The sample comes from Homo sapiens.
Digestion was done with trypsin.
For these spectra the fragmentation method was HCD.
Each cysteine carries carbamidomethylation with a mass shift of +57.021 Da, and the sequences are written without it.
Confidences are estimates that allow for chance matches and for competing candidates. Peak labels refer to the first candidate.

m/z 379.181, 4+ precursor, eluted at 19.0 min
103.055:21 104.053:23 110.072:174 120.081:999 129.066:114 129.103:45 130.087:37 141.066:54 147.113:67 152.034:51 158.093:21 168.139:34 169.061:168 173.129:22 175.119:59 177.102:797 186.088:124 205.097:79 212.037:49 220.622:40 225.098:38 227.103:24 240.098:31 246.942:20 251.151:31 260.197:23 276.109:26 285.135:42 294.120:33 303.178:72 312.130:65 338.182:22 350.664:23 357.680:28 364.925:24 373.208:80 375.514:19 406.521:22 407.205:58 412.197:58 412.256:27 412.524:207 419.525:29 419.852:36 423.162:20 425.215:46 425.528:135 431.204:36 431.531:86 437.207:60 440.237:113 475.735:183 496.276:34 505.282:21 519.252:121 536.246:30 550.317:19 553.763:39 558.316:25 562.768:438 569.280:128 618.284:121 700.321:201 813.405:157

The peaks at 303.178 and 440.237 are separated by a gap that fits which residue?
Subtraction gives 137.059, which matches the residue mass of histidine (H) (137.059).

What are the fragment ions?
175.119,y1 +R
303.178,y2 +Q
440.237,y3 +H
220.622,y3^2
569.280,y4 +E
700.321,y5 +M
350.664,y5^2
813.405,y6 +L
407.205,y6^2
475.735,y7^2 +H
519.252,y8^2 +S
562.768,y9^2 +S
375.514,y9^3
437.207,y11^3 +GQ
364.925,y12^4 +F
205.097,b2 +GF
158.093,y1-NH3
553.763,y9-H2O^2
618.284,y10-NH3^2
177.102,a2
186.088,GQ internal
225.098,SH internal
251.151,HL internal
294.120,SSH-H2O internal
312.130,SSH internal
338.182,SHL internal
425.215,SSHL internal
104.053,imm. M
110.072,imm. H
120.081,imm. F

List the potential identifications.
GFGQSSHLMEHQR (confidence 99%)